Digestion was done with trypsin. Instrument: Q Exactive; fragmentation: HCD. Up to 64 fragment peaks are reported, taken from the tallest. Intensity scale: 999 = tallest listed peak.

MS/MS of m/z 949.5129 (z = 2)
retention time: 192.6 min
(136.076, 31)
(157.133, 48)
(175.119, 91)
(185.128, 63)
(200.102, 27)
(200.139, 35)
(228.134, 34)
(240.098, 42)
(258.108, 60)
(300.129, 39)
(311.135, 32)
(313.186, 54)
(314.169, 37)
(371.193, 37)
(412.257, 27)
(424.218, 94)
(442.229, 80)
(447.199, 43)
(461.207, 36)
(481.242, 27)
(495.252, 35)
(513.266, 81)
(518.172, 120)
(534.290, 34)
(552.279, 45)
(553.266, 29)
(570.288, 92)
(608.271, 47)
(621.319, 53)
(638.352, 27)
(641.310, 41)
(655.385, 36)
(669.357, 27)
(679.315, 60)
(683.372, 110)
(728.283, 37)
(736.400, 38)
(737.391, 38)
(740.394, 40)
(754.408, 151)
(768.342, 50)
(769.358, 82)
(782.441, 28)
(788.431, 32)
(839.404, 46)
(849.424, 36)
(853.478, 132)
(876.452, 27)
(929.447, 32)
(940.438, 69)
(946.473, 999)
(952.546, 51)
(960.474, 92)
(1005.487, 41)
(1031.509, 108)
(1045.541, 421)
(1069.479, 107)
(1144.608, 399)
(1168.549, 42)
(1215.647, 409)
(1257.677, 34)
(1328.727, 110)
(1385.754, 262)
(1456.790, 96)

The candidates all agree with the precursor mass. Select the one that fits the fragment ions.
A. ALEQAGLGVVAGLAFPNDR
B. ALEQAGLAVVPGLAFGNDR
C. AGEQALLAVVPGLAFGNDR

The answer is B. Totals of matched b and y ions: 13 for A, 20 for B and 16 for C.

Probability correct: 99%
Annotated peaks:
- 157.133: a2+
- 175.119: y1+
- 185.128: b2+
- 200.102: internal QA
- 240.098: internal EQ-H2O
- 258.108: internal EQ
- 313.186: internal AGLA
- 314.169: b3+
- 371.193: internal LEQ
- 424.218: b4-H2O+
- 442.229: b4+
- 461.207: y4+
- 495.252: b5-H2O+
- 513.266: b5+
- 552.279: b6-H2O+
- 553.266: b6-NH3+
- 570.288: b6+
- 679.315: y6+
- 683.372: b7+
- 736.400: b8-H2O+
- 754.408: b8+
- 849.424: y8+
- 853.478: b9+
- 929.447: y9-NH3+
- 946.473: y9+
- 952.546: b10+
- 1045.541: y10+
- 1144.608: y11+
- 1215.647: y12+
- 1328.727: y13+
- 1385.754: y14+
- 1456.790: y15+